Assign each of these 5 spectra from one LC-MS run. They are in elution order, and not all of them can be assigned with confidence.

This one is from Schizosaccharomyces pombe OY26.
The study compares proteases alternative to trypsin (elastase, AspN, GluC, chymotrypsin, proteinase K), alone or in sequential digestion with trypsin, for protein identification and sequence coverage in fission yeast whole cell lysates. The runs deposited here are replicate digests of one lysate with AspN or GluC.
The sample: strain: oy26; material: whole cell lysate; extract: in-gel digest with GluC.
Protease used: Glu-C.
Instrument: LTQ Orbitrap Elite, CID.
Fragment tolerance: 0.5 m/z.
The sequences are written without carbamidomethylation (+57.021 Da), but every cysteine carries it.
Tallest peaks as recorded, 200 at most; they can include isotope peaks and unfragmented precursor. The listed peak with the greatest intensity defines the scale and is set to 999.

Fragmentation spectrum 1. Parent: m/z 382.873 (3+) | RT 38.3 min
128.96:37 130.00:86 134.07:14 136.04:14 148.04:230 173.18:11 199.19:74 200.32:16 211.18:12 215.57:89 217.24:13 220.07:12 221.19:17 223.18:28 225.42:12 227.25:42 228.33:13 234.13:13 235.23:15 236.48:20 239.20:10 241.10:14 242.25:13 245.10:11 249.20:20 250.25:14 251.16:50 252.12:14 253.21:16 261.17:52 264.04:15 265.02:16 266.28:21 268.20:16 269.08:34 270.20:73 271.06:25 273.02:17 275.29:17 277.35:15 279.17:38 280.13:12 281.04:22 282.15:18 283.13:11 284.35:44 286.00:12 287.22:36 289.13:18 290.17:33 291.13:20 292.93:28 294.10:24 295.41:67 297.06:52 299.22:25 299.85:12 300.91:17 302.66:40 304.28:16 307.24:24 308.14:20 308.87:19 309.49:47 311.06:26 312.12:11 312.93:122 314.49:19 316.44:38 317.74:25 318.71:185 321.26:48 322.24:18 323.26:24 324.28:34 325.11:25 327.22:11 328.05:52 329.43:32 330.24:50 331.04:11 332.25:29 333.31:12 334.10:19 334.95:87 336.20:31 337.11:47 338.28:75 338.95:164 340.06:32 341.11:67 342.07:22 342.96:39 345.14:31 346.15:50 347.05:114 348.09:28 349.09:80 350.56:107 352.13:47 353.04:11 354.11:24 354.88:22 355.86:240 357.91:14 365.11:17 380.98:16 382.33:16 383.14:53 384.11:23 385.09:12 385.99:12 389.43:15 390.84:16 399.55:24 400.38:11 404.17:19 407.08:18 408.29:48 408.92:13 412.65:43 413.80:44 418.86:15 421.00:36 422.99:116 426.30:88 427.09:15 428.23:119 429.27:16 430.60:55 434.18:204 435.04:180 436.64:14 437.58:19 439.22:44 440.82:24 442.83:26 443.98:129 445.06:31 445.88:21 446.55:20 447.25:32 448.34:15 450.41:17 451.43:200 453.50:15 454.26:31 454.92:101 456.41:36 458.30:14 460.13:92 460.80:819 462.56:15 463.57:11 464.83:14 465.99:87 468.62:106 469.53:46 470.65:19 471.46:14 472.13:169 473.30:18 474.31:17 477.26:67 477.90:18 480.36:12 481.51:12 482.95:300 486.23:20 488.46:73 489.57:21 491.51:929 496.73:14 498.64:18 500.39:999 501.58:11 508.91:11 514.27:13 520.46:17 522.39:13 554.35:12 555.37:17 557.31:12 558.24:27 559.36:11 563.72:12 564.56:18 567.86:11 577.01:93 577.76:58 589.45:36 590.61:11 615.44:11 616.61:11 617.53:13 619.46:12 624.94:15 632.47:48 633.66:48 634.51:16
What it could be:
1. RLCQTRALE	95%
Source protein: Serine hydroxymethyltransferase, mitochondrial (shm2, Q10104)
Species: Schizosaccharomyces pombe
What each peak is: 130.00 y1-H2O; 148.04 y1; 215.57 b3^2+; 261.17 y2; 270.20 b2; 332.25 y3; 443.98 b7^2+; 491.51 b8-H2O^2+; 500.39 b8^2+; 558.24 b4; 559.36 b4 isotope

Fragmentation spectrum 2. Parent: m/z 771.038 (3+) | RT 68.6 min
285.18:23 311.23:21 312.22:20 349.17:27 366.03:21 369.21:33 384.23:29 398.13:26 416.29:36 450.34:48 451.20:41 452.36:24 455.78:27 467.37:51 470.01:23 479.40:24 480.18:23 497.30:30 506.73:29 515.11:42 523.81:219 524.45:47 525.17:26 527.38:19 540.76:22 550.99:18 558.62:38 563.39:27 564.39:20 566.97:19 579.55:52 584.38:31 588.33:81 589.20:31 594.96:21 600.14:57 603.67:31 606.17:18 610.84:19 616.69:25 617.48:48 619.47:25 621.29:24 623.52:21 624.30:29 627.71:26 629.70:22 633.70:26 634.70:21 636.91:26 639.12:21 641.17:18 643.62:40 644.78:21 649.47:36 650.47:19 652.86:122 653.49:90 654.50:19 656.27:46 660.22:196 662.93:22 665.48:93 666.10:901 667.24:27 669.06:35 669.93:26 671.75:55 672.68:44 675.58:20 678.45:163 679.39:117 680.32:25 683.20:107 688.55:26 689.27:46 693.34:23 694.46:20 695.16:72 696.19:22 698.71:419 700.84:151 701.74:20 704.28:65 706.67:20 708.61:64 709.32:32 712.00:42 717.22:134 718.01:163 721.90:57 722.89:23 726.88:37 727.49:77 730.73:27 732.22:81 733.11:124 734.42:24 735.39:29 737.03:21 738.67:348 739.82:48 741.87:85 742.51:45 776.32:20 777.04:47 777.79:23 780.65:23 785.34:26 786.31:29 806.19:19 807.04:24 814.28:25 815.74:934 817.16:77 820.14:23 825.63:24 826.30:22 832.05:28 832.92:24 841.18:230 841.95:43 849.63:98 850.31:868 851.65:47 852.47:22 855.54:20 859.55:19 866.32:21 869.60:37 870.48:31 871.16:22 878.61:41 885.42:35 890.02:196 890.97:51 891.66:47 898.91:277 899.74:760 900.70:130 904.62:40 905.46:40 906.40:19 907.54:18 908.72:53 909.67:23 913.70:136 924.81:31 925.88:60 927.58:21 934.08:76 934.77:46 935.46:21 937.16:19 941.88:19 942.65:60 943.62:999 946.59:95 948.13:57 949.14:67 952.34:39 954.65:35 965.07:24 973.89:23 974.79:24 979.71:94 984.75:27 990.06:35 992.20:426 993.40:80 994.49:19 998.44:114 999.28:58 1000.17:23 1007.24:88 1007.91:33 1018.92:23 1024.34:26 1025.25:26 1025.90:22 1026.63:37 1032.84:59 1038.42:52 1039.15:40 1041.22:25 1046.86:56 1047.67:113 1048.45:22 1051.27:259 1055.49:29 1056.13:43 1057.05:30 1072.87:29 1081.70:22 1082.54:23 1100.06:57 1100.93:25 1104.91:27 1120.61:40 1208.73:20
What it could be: unassigned

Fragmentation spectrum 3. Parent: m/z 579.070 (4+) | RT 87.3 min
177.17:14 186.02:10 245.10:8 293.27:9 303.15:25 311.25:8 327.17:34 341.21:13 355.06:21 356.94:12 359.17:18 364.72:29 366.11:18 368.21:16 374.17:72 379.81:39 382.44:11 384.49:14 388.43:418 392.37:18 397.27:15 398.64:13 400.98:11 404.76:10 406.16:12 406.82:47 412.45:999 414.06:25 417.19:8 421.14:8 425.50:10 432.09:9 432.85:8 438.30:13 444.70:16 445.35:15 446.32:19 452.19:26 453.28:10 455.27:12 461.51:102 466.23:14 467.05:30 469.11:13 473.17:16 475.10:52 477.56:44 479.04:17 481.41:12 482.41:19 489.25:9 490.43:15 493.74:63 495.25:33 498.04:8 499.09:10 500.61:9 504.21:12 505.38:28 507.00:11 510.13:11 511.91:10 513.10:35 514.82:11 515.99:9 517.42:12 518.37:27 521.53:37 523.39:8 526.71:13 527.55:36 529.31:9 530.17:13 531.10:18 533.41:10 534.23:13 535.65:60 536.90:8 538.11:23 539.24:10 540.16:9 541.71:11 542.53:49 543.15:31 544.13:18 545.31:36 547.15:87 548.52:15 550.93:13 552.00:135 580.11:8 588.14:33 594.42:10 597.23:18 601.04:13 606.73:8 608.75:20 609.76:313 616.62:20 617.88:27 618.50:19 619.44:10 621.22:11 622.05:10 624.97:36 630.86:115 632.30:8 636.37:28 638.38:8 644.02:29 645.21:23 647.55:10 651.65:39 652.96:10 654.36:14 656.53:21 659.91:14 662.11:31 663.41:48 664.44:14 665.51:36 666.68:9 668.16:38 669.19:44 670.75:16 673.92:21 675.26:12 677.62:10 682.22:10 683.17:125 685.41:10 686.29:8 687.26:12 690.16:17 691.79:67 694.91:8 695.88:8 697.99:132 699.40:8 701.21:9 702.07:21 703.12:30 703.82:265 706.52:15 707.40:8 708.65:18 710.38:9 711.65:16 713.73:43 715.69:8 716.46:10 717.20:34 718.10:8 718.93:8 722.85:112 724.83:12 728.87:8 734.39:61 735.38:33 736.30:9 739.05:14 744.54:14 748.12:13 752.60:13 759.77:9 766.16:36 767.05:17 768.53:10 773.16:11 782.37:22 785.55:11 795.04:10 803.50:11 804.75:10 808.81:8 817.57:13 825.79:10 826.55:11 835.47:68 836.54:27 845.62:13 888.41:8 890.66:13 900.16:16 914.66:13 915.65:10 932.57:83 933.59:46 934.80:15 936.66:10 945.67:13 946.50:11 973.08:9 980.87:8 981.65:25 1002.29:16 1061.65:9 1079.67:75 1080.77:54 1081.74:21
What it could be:
1. [-17.0265]-QALRAARRVNDFPTAVRIFE	98%
Source protein: Cytochrome c oxidase subunit 6, mitochondrial (cox6, Q9UTF6)
Species: Schizosaccharomyces pombe
What each peak is: 412.45 b11^3+; 452.19 b4; 453.28 b4 isotope; 461.51 b12^3+; 617.88 b11^2+; 663.41 y5; 664.44 y5 isotope; 683.17 b12-NH3^2+; 722.85 b19^3+; 734.39 y6; 735.38 y6 isotope; 835.47 y7; 836.54 y7 isotope; 932.57 y8; 933.59 y8 isotope; 1079.67 y9; 1080.77 y9 isotope

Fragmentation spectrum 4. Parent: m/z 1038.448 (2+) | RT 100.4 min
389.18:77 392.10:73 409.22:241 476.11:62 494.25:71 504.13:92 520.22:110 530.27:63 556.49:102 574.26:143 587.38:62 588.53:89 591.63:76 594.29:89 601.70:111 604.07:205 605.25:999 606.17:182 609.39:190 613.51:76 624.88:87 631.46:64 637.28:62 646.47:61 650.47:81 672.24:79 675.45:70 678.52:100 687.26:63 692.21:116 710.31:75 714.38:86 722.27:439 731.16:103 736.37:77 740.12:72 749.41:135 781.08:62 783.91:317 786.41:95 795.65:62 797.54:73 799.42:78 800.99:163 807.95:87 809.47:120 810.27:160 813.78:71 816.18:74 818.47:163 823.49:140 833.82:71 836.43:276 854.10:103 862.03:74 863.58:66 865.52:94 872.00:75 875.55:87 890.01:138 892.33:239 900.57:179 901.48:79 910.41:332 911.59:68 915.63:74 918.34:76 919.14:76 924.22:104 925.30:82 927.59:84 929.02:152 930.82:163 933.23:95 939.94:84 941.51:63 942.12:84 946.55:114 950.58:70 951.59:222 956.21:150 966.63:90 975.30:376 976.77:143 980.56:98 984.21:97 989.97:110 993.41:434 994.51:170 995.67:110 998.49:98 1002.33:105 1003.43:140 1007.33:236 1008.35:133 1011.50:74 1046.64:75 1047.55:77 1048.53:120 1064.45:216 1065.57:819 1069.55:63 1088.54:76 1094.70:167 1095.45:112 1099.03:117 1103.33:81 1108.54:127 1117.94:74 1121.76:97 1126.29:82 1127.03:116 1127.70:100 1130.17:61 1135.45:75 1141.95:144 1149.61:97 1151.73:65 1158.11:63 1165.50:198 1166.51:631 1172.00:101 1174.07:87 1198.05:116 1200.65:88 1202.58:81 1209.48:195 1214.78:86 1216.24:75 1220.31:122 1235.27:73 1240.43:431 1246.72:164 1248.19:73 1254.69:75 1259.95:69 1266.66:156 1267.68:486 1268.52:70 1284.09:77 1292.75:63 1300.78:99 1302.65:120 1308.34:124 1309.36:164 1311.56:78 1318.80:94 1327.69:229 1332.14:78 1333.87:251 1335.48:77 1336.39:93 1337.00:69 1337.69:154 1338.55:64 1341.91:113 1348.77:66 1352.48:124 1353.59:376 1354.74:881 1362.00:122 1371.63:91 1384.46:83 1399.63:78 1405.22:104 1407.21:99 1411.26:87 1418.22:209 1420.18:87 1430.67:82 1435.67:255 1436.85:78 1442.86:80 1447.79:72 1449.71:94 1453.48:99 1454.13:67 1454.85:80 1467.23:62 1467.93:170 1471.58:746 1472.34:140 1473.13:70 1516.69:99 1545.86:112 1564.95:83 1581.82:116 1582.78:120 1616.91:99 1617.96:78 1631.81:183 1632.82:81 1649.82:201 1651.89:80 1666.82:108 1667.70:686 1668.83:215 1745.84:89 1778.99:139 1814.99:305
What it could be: no reliable match

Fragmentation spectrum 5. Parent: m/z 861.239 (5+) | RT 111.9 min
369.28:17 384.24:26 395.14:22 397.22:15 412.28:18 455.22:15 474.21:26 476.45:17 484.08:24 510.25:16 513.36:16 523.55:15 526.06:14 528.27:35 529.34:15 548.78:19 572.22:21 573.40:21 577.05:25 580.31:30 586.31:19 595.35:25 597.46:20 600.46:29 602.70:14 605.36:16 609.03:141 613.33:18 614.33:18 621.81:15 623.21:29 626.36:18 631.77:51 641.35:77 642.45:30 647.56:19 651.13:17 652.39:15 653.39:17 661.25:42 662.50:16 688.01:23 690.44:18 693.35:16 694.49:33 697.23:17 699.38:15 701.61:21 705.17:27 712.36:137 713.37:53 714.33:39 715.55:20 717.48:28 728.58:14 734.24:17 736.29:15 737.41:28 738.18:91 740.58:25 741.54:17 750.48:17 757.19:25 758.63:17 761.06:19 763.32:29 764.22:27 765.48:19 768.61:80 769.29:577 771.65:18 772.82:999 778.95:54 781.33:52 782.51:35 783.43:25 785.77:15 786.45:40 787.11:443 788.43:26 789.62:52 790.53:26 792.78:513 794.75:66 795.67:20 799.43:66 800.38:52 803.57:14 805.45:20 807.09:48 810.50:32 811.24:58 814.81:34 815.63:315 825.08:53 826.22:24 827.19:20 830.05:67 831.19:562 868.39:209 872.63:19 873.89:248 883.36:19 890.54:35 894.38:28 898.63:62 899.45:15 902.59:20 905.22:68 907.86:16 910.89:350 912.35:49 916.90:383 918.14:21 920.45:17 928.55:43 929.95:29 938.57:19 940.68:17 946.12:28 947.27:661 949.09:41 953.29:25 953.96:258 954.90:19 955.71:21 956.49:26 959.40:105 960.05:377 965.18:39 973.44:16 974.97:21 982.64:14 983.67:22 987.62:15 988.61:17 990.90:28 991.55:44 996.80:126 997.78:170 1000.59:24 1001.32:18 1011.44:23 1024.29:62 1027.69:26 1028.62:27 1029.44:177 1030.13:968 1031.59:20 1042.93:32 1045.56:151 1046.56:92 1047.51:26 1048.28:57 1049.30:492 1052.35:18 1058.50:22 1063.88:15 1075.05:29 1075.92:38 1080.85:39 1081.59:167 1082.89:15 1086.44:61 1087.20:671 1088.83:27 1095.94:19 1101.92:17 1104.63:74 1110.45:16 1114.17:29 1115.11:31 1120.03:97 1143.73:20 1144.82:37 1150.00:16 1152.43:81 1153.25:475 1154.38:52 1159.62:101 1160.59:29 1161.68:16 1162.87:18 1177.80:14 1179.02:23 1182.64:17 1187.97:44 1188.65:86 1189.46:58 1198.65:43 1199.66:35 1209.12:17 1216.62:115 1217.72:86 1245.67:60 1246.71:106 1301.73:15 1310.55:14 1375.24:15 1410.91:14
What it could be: no reliable match